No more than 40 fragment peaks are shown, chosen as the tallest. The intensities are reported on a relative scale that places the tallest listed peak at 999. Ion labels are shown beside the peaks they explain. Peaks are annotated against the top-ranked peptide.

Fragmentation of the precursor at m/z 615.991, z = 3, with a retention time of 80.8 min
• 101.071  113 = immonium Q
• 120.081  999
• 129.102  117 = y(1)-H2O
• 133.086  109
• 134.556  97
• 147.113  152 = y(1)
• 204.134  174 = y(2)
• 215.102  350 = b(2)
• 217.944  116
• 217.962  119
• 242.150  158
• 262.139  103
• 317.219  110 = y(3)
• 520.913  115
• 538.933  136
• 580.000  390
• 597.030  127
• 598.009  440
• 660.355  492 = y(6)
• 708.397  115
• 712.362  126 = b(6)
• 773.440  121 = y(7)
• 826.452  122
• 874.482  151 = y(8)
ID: VDLQQQIM(ox)TIVDELGK
P(correct): 0.99
Modifications: oxidation on M8
Elemental formula: C79H136N20O28S
Calculated monoisotopic mass: 1844.9554 Da
Intensity explained: 38%
Backbone bonds with an ion: 8 of 15
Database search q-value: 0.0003
Source protein: Alpha-tubulin N-acetyltransferase 1 (Atat1, Q8K341)
Organism: Mus musculus
Observed mass: 1844.951 Da

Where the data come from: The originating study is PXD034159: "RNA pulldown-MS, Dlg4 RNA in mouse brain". Sample species: Mus musculus. Experimental condition: material: brain lysate; extract: RNA pulldown eluate (biotin elution). The enzyme used for digestion was trypsin. Instrument | Q Exactive HF.